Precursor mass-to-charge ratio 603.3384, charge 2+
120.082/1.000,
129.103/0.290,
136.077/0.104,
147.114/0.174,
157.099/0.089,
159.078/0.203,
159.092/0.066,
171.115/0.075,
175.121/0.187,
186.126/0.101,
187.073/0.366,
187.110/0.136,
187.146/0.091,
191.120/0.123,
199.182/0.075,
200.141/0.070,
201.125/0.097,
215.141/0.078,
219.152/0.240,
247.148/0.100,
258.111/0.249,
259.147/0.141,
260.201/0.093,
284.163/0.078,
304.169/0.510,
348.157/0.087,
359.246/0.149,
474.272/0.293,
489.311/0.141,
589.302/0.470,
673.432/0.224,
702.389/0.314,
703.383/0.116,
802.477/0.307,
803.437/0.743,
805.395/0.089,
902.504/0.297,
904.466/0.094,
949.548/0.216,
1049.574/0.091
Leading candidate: GVFVTLN(+0.98)DALR
Confidence: 99%
Alternatives: nothing close
Mods: deamidation on N7
Calculated monoisotopic mass: 1204.6452 Da
Mass error: +14.1 ppm
Share of listed intensity explained: 67%
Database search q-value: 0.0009
Measured neutral mass: 1204.662 Da
Order taken from the database: G1-V2, A9-L10
Annotation:
y1: 175.121
y3: 359.246
y4: 474.272
y5: 589.302
y6: 702.389
y7: 803.437
y8: 902.504
y9: 1049.574
b2: 157.099
b3: 304.169
a2: 129.103
int(DA-CO): 159.078
int(DA): 187.073
int(TL-CO): 187.146
int(VT): 201.125
int(TL): 215.141
int(VF-CO): 219.152
int(VF): 247.148
Imm-F: 120.082

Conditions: Digestion was done with trypsin. Fragmentation: HCD; instrument: Orbitrap Fusion.